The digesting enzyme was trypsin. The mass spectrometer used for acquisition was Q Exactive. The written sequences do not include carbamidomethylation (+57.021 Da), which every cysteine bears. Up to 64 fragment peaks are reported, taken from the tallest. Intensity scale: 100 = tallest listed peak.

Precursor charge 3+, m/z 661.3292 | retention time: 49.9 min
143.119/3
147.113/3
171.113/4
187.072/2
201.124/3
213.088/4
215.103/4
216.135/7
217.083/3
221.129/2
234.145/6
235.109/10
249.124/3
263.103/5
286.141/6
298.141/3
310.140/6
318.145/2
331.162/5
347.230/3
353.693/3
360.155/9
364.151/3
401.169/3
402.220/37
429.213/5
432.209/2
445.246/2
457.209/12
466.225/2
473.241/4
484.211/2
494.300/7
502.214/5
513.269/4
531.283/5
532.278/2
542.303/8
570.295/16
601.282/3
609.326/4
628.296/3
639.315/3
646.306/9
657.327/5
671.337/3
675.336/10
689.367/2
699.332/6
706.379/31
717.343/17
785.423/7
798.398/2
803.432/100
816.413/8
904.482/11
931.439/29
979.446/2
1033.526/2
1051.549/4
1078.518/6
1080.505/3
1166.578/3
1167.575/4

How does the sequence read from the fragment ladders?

The uncharged mass of the precursor at m/z 661.3292 (3+) is 1980.966 Da.

y ladder from the C-terminus, baseline water + proton = 19.018:
y1 147.113: +128.095 = K
y2 234.145: +87.032 = S
y3 347.230: +113.085 = L/I
y4 494.300: +147.070 = F
y5 609.326: +115.026 = D
y6 706.379: +97.053 = P
y7 803.432: +97.053 = P
y8 904.482: +101.050 = T
y9 1051.549: +147.067 = F
y10 1166.578: +115.029 = D
Taking the last y ion from MH+ leaves 815.40 = a gap of unknown composition

b ladder, read from the N-terminal end, beginning with a proton (1.007):
b2 216.135: +215.128 = a gap consistent with K + S
b3 331.162: +115.027 = D
b4 432.209: +101.047 = T
b5 531.283: +99.074 = V
b6 646.306: +115.023 = D
b7 717.343: +71.037 = A
b8 816.413: +99.070 = V
b9 931.439: +115.026 = D
b10 1078.518: +147.079 = F

Together the steps give (215.128 Da)DTVDAVDFTPPDFLSK, with each open stretch written as its mass. L is written for L/I.

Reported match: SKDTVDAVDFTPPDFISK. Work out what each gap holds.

- SK: calculated 215.127, observed 215.128
Whole peptide: calculated 1980.968 Da, measured 1980.966.

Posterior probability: 99%
What each peak is: 803.43 = y7, 402.22 = y7(2+), 706.38 = y6, 931.44 = b9, 717.34 = b7, 570.30 = int PPDFI, 457.21 = int PPDF, 904.48 = y8, 235.11 = int DF-CO, 360.16 = int PDF, 646.31 = b6, 816.41 = b8, 494.30 = y4, 216.14 = b2, 785.42 = y7-H2O, 286.14 = int VDA, 310.14 = int PPD, 234.15 = y2, 1078.52 = b10, 699.33 = b7-H2O, 331.16 = b3, 531.28 = b5, 263.10 = int DF, 657.33 = int PPDFIS, 1167.58 = y10 M+1, 215.10 = int VD, 213.09 = int PD, 171.11 = int AV, 609.33 = y5, 1051.55 = y9, 513.27 = b5-H2O, 473.24 = int PDFI, 1166.58 = y10, 364.15 = int DFT, 347.23 = y3, 628.30 = b6-H2O, 147.11 = y1, 353.69 = y6(2+), 249.12 = int FT, 401.17 = int DAVD, 143.12 = int AV-CO, 201.12 = int TV, 217.08 = int DT, 432.21 = b4, 221.13 = int FT-CO, 187.07 = int DA, 798.40 = b8-H2O, 466.23 = b9(2+)